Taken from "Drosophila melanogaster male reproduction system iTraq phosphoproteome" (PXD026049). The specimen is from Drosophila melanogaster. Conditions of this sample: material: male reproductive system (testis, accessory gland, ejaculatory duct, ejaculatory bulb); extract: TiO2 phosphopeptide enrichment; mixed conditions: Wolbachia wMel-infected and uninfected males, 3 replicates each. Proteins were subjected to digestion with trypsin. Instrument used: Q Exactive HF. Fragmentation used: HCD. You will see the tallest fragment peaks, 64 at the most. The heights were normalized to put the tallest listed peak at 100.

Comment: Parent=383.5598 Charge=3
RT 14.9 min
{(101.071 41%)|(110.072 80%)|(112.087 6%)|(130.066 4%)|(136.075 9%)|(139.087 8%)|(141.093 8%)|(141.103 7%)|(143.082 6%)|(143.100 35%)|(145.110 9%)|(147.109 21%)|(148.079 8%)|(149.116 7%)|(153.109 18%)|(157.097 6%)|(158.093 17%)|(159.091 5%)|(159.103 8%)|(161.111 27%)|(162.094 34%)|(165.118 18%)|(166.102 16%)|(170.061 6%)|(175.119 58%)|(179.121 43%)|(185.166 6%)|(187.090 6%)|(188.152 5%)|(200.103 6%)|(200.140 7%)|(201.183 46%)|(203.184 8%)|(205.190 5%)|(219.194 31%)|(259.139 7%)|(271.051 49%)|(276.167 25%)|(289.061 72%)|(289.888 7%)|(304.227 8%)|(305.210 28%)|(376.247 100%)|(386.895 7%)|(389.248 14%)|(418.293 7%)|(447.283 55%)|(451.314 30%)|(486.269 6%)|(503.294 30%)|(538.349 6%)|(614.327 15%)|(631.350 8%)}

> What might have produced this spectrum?
[+304.2054]-AAAQNLTR [99%]

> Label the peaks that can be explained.
imm. Q 101.071
imm. R-NH3 112.087
y_1-NH3+ 158.093
y_1+ 175.119
y_2-NH3+ 259.139
y_2+ 276.167
tag ion 305.210
b_1+ 376.247
y_3+ 389.248
b_2+ 447.283
y_4-NH3+ 486.269
y_4+ 503.294
y_5-NH3+ 614.327
y_5+ 631.350